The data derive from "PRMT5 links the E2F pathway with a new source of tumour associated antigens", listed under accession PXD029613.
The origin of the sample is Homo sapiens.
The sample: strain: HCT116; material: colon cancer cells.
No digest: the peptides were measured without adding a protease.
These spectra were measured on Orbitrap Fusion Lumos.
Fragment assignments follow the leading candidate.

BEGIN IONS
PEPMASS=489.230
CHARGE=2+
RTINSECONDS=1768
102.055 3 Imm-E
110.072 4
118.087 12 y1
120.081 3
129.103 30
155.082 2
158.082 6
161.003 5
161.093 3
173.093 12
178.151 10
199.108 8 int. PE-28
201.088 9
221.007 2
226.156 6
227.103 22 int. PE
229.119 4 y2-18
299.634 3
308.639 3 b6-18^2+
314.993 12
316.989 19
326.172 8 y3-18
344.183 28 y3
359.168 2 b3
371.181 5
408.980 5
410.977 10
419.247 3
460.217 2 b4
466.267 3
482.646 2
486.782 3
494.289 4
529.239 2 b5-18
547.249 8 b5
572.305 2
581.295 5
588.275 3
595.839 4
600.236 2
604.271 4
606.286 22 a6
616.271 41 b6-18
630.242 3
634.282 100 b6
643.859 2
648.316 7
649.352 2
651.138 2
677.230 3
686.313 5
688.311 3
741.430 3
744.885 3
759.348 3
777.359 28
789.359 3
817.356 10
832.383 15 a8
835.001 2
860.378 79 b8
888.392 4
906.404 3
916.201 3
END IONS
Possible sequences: {"RSDTSSPEV": 0.98}
Mods: none
Elemental formula: C38H64N12O18
Bonds covered: 5 of 8
Protein match: Serine/arginine repetitive matrix protein 2 (SRRM2, Q9UQ35)
Precursor neutral mass: 976.445 Da